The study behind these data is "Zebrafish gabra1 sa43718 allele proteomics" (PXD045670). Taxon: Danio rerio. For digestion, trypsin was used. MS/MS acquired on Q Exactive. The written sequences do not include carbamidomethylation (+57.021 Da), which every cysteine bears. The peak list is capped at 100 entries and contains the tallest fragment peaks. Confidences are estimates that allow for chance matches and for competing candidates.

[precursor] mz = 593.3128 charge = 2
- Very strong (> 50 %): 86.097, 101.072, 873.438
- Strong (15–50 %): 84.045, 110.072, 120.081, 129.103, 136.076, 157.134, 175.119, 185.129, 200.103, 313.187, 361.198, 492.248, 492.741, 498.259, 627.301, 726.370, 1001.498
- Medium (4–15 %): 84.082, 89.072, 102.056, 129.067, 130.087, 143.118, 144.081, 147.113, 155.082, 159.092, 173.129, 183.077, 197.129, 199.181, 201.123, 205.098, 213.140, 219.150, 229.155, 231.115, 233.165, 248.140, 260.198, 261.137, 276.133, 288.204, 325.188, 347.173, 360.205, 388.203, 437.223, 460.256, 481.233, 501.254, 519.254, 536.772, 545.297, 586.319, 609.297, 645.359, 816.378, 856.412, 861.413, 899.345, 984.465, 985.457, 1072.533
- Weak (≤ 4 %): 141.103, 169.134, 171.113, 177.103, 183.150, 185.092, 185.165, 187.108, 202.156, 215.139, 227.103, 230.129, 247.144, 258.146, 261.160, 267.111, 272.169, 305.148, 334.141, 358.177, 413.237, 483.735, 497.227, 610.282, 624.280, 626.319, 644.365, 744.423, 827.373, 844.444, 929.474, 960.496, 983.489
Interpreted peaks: 175.12 y1 +R | 361.20 y2 +W | 498.26 y3 +H | 627.30 y4 +E | 726.37 y5 +V | 873.44 y6 +F | 437.22 y6++ | 1001.50 y7 +Q | 501.25 y7++ | 1072.53 y8 +A | 536.77 y8++ | 185.13 b2 +LA | 313.19 b3 +Q | 460.26 b4 +F | 481.23 y3-NH3 | 305.15 y4-H2O++ | 856.41 y6-NH3 | 983.49 y7-H2O | 984.47 y7-NH3 | 492.25 y7-H2O++ | 492.74 y7-NH3++ | 157.13 a2 | 200.10 AQ internal | 219.15 FV-CO internal | 247.14 FV internal | 248.14 QF-CO internal | 267.11 EH internal | 276.13 QF internal | 347.17 AQF internal | 84.05 imm(E-H2O) | 86.10 imm(L/I) | 101.07 imm(Q) | 102.06 imm(E) | 110.07 imm(H) | 120.08 imm(F) | 159.09 imm(W)
Candidate peptides:
1. LAQFVEHWR (very strong)
Theoretical neutral mass: 1184.6091 Da; Share of listed intensity explained: 67%; Backbone bonds with an ion: 8 of 8; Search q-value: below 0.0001; Taxon: Danio rerio; Measured neutral mass: 1184.611 Da